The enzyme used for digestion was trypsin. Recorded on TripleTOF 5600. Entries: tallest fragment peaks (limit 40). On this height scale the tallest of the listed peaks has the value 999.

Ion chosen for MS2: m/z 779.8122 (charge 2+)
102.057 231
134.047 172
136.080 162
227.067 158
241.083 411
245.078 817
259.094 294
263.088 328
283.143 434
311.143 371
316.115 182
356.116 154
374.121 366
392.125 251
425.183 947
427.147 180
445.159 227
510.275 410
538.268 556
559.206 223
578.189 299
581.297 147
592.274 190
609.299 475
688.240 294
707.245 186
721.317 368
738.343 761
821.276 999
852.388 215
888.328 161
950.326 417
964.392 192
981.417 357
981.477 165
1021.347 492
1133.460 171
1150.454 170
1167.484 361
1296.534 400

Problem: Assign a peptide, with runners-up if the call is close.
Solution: YFNIAENEGEEED
Reliability: 99%

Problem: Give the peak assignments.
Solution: 134.047: y_1, 241.083: int EE-18, 245.078: y_2-18, 259.094: int EE, 263.088: y_2, 283.143: a_2, 311.143: b_2, 316.115: int EGE, 374.121: y_3-18, 392.125: y_3, 425.183: b_3, 538.268: b_4, 578.189: y_5, 592.274: b_5-17, 609.299: b_5, 707.245: y_6, 721.317: b_6-17, 738.343: b_6, 821.276: y_7, 852.388: b_7, 950.326: y_8, 964.392: b_8-17, 981.417: b_8, 1021.347: y_9, 1150.454: b_10-17, 1167.484: b_10, 1296.534: b_11

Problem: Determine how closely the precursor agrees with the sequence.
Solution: By calculation the m/z is 779.8126, which means an error of -0.6 ppm.

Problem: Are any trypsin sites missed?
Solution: Zero.

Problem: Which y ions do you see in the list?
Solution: y1, y2, y3, y5, y6, y7, y8 and y9.